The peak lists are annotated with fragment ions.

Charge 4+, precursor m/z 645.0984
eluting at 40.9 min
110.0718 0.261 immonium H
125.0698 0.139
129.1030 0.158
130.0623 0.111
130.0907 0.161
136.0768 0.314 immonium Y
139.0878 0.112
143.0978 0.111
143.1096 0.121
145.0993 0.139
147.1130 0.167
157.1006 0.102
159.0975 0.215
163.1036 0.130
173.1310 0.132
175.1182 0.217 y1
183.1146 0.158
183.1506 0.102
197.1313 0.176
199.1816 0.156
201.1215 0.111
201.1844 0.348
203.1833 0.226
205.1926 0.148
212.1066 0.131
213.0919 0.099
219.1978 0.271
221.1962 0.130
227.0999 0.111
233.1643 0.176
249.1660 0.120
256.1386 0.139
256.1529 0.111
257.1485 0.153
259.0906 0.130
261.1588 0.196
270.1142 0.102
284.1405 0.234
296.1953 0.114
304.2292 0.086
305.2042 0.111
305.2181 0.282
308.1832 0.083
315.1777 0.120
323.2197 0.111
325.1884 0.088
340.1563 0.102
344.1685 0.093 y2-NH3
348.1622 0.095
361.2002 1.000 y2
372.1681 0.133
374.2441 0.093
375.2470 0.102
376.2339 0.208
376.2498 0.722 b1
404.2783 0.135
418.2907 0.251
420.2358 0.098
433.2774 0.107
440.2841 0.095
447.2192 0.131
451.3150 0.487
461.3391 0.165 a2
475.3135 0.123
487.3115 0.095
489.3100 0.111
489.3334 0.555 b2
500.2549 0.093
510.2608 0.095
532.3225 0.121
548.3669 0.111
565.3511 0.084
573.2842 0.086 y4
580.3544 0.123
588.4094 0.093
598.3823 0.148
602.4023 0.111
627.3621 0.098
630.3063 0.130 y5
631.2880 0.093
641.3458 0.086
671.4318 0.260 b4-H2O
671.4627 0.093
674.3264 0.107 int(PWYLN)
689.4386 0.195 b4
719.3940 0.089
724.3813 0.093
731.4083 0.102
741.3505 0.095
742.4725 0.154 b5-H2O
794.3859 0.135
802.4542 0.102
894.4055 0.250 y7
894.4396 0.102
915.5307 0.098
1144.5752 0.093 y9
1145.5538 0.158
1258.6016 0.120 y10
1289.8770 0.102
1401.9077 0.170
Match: (+304.21)-ALLSAPWYLNHITYGPDWR
Match probability: 0.90
Mods: an iTRAQ 8-plex tag on the N-terminus
From protein: Beta-hexosaminidase (HEXA, G4XSV9)
Residues whose order the peaks leave open: L3-S4, A5-L9, H11-I12, T13-Y14, P16-D17

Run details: The sample is from Felis catus. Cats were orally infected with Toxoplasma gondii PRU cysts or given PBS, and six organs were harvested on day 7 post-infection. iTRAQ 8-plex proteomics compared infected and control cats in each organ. Recorded for this sample: time: 7 days post-infection. Protease for the digest: trypsin. Acquisition instrument: TripleTOF 5600.